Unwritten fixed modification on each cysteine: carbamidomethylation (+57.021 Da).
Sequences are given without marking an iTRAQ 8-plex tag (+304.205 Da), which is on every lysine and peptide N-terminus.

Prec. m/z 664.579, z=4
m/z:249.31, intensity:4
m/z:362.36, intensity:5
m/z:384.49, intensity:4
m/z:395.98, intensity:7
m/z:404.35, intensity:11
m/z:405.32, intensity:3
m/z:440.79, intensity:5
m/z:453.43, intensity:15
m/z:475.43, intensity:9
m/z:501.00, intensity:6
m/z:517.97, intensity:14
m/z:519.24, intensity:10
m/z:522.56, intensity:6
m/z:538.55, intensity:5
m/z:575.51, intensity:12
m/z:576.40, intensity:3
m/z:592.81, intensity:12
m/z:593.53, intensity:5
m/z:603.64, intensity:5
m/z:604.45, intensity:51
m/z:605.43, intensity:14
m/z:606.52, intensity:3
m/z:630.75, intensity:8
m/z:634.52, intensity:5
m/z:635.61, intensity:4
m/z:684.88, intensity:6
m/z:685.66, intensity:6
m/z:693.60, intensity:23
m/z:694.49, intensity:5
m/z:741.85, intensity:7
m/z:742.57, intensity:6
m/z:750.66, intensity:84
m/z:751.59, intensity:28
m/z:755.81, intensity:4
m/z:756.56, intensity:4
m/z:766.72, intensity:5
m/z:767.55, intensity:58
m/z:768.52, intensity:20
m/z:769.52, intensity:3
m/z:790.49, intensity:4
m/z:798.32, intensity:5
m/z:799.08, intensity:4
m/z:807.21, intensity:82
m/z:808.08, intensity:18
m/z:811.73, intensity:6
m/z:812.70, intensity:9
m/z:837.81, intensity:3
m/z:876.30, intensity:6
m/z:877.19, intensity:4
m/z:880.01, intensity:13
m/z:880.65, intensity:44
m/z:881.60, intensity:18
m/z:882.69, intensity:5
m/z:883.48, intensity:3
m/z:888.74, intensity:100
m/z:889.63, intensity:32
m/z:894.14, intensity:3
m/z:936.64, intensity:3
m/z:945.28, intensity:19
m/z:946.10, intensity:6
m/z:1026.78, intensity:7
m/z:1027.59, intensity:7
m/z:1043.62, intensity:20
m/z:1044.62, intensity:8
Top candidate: GLEYLYLNVHDEDRDDQTR
Confidence: 99%
Modifications: only the fixed ones; Chemical formula: C107[13C]7H175N32[15N]O40; Theoretical neutral mass: 2654.2879 Da; Explained intensity: 70%; Cleavages seen: 15 of 18; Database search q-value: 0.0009; Source protein: Cytoplasmic dynein 1 light intermediate chain 1 (Dync1li1, Q9QXU8); Location: 98-116; Neutral mass: 2654.287 Da
Annotation:
404.35,y3
519.24,y4
634.52,y5
790.49,y6
453.43,y7(2+)
517.97,y8(2+)
575.51,y9(2+)
693.60,y11(2+)
750.66,y12(2+)
807.21,y13(2+)
888.74,y14(2+)
592.81,y14(3+)
945.28,y15(2+)
362.36,b1
475.43,b2
604.45,b3
767.55,b4
880.65,b5
1043.62,b6
405.32,y3 isotope
605.43,b3 isotope
768.52,b4 isotope
881.60,b5 isotope
1044.62,b6 isotope

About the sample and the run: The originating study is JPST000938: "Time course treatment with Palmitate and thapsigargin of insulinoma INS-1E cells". Derived from Rattus rattus. Experimental condition: material: INS-1E insulinoma cells; strain: INS-1E. Enzyme used for proteolysis: trypsin. The spectra come from LTQ Orbitrap Velos, and fragmentation was by CID. Expect fragment mass errors of up to 0.5 m/z.